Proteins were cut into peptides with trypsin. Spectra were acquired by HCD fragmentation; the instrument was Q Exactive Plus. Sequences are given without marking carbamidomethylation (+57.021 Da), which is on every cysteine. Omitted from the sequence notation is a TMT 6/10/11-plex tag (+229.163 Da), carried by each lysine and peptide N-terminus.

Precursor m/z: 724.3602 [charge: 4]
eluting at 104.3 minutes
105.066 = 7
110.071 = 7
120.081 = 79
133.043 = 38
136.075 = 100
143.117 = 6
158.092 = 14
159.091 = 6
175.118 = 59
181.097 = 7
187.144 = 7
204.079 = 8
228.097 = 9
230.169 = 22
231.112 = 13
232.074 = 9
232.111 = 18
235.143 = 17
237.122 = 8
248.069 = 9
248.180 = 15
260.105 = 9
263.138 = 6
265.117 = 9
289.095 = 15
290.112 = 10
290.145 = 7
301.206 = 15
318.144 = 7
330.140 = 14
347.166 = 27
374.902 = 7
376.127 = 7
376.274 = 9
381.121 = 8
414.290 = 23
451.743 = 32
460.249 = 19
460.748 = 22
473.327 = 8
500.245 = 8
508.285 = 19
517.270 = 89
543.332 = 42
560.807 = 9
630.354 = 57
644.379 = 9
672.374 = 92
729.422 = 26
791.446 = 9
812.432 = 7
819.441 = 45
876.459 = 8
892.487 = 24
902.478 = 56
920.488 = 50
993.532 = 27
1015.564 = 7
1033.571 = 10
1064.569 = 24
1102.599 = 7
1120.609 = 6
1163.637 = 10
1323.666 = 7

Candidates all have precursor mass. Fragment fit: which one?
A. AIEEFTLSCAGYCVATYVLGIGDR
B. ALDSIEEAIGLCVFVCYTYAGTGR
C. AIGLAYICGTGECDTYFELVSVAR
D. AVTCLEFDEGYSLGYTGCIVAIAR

A, i.e. AIEEFTLSCAGYCVATYVLGIGDR. The matched b and y ions number 20 for A, 4 for B, 3 for C and 2 for D.

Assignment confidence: confident
Peaks accounted for:
136.08 → immonium Y
672.37 → b4
517.27 → y5
120.08 → immonium F
175.12 → y1
630.35 → y6
902.48 → b6-H2O
920.49 → b6
819.44 → b5
543.33 → b3
133.04 → immonium C(cam)
993.53 → y9
347.17 → y3
729.42 → y7
892.49 → y8
1064.57 → y10
414.29 → b2
230.17 → tag ion
460.25 → y4
232.11 → int(CV-CO)
235.14 → int(YV-CO)
289.10 → int(CAG)
301.21 → b1
330.14 → y3-NH3
158.09 → y1-NH3
1163.64 → y11
1033.57 → b7
644.38 → a4
248.07 → int(SC)
265.12 → int(TY)
791.45 → a5
260.11 → int(CV)
232.07 → int(CA)
500.25 → y5-NH3
381.12 → int(GYC)
237.12 → int(TY-CO)
204.08 → int(CA-CO)
1102.60 → b8-H2O
1323.67 → y12
290.15 → y2
1015.56 → b7-H2O
376.13 → int(SCAG)
1120.61 → b8
263.14 → int(YV)